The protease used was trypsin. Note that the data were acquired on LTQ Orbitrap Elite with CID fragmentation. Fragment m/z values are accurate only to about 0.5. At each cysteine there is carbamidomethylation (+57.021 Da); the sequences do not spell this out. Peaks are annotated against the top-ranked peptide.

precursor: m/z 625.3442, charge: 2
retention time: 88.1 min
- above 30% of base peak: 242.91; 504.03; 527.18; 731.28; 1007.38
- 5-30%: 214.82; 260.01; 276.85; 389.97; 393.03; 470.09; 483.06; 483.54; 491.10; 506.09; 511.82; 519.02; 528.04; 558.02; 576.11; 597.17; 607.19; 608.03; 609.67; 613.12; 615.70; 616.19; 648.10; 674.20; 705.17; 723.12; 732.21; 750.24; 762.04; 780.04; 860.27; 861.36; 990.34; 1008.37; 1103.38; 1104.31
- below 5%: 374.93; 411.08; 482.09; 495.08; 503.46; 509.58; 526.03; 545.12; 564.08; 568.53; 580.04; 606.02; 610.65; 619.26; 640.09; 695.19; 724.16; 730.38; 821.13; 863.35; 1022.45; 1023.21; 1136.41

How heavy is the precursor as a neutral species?
Using (m/z − 1.00728) × 2, the mass is 1248.674 Da.

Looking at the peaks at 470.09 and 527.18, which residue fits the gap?
Subtraction gives 57.09, which matches the residue mass of glycine (G) (57.02).

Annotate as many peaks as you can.
- a2+, 214.82
- b2+, 242.91
- y2+, 260.01
- b3+, 389.97
- y4+, 470.09
- a4+, 491.10
- y9++, 504.03
- b4+, 519.02
- y5+, 527.18
- y5+ 13C, 528.04
- b5-H2O+, 558.02
- b5+, 576.11
- precursor-H2O++, 616.19
- y6+, 674.20
- b6-H2O+, 705.17
- b6+, 723.12
- b6+ 13C, 724.16
- y7+, 731.28
- y7+ 13C, 732.21
- b7+, 780.04
- y8+, 860.27
- y8+ 13C, 861.36
- y9+, 1007.38
- y9+ 13C, 1008.37
- b10+, 1103.38
- b10+ 13C, 1104.31
- y10+, 1136.41

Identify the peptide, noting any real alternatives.
LEFEGFGPLIK
Probability correct: 0.99